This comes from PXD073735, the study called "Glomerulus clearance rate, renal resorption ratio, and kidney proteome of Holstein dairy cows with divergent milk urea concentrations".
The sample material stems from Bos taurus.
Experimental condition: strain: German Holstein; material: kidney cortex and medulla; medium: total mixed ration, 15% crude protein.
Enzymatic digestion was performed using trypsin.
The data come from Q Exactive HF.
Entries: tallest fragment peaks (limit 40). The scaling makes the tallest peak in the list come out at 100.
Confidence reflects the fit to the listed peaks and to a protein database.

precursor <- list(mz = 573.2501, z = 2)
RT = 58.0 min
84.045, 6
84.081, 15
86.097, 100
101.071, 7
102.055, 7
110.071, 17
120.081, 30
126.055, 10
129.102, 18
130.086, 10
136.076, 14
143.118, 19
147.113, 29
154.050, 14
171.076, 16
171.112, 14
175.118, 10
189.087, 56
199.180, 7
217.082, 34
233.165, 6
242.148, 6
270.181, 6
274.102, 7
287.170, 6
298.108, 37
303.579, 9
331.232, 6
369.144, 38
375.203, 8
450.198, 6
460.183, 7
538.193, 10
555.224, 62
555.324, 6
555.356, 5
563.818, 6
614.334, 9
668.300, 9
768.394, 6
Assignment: SEGGFIWAC[+47.9847]K
How sure: 0.90
Modifications: trioxidation on C9 | Molecular formula: C50H72N12O17S | Calculated mass: 1144.4859 Da | Precursor mass error: -0.2 ppm | Matched intensity: 69% | Bond coverage: 6 of 9 | Taxon: Bos taurus | Precursor neutral mass: 1144.486 Da
Annotation:
84.045, 6 <Imm-E-H2O>
84.081, 15 <Imm-K-NH3>
86.097, 100 <Imm-L/I>
101.071, 7 <unassigned>
102.055, 7 <Imm-E>
110.071, 17 <unassigned>
120.081, 30 <Imm-F>
126.055, 10 <unassigned>
129.102, 18 <y1-H2O>
130.086, 10 <y1-NH3>
136.076, 14 <unassigned>
143.118, 19 <unassigned>
147.113, 29 <y1>
154.050, 14 <unassigned>
171.076, 16 <unassigned>
171.112, 14 <unassigned>
175.118, 10 <unassigned>
189.087, 56 <a2>
199.180, 7 <unassigned>
217.082, 34 <b2>
233.165, 6 <unassigned>
242.148, 6 <unassigned>
270.181, 6 <unassigned>
274.102, 7 <b3>
287.170, 6 <unassigned>
298.108, 37 <y2>
303.579, 9 <unassigned>
331.232, 6 <unassigned>
369.144, 38 <y3>
375.203, 8 <int(GGFI)>
450.198, 6 <unassigned>
460.183, 7 <b5-H2O>
538.193, 10 <y4-NH3>
555.224, 62 <y4>
555.324, 6 <unassigned>
555.356, 5 <unassigned>
563.818, 6 <unassigned>
614.334, 9 <unassigned>
668.300, 9 <unassigned>
768.394, 6 <unassigned>